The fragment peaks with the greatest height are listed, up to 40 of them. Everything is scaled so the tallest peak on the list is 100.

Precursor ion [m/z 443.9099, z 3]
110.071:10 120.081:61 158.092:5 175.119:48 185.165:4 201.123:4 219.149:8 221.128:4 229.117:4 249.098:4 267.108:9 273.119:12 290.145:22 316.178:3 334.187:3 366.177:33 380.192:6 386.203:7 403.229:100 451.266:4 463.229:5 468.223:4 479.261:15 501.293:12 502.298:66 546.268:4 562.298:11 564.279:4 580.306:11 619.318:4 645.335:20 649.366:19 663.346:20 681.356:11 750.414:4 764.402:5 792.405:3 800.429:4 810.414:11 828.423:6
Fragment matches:
175.119 y1 +R
290.145 y2 +D
403.229 y3 +L
502.298 y4 +V
649.366 y5 +F
750.414 y6 +T
229.117 b2 +VE
366.177 b3 +H
479.261 b4 +L
580.306 b5 +T
681.356 b6 +T
828.423 b7 +F
158.092 y1-NH3
273.119 y2-NH3
386.203 y3-NH3
316.178 y5-H2O^2
562.298 b5-H2O
663.346 b6-H2O
810.414 b7-H2O
201.123 a2
451.266 a4
800.429 a7
249.098 internal EH-H2O
267.108 internal EH
380.192 internal EHL
110.071 H immonium
120.081 F immonium
ID: VEHLTTFVLDR
Reliability: 0.99
Chemical formula: C60H96N16O18
Theoretical neutral mass: 1328.7089 Da
Backbone bonds with an ion: 9 of 10
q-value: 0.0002
Observed mass: 1328.708 Da

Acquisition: The study provides deep proteomes of cell line models used in SARS-CoV-2 research (Calu-3, Caco-2, ACE2-transfected A549, Vero E6) and follows proteome changes upon SARS-CoV-2 infection of Vero E6 cells. It also builds spectral libraries for DIA and PRM assays of viral proteins. Sample conditions: material: cells. Proteins were digested with trypsin. The spectra were recorded on Orbitrap Fusion Lumos.